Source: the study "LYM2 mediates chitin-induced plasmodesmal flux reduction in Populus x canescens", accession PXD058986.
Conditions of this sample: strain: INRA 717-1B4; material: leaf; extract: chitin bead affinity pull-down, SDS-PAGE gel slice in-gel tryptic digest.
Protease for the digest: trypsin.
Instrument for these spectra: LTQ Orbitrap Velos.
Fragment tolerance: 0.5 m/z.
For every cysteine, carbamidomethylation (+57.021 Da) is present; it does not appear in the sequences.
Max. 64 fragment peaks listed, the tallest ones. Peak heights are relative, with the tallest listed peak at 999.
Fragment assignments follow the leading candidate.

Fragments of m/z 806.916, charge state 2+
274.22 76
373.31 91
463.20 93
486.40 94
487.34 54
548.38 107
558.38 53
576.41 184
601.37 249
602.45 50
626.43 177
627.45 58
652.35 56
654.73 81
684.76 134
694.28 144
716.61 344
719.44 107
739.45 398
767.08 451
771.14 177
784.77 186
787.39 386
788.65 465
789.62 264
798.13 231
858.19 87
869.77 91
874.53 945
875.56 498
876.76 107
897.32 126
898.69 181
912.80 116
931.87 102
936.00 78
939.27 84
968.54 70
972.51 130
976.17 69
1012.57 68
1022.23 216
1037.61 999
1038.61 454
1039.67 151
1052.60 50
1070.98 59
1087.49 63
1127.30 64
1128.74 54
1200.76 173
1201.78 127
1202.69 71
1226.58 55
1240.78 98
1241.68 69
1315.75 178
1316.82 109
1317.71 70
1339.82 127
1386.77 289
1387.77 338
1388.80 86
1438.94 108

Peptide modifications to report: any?
No, nothing to report.

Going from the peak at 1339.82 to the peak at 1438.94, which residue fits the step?
Gap: 99.12 | Match: valine (V) | Residue mass: 99.07

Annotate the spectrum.
y2 +VR at 274.22, y3 +V at 373.31, y4 +L at 486.40, y5 +D at 601.37, y6 +D at 716.61, y7 +A at 787.39, y8 +S at 874.53, y9 +Y at 1037.61, y10 +Y at 1200.76, y11 +D at 1315.75, y12 +A at 1386.77, b5 at 576.41, b6 +Y at 739.45, b9 +SAD at 1012.57, b11 +DL at 1240.78, b12 +V at 1339.82, b13 +V at 1438.94, b5-H2O at 558.38, a5 at 548.38, parent-H2O^2 at 798.13, y5 13C at 602.45, y8 13C at 875.56, y9 13C at 1038.61, y10 13C at 1201.78, b11 13C at 1241.68, y11 13C at 1316.82

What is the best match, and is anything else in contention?
LIADYYSADDLVVR [0.99]

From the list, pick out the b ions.
b5, b6, b9, b11, b12 and b13.

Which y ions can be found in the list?
y2, y3, y4, y5, y6, y7, y8, y9, y10, y11 and y12.

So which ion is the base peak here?
Peak m/z 1037.61 -> y9: the last 9 residues (YSADDLVVR), charge 1+.

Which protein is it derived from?
Translation initiation factor eIF2B subunit beta (POPTR_003G198700, B9GWM6, Populus trichocarpa), residues 400 to 413 (shared; other genes: 3).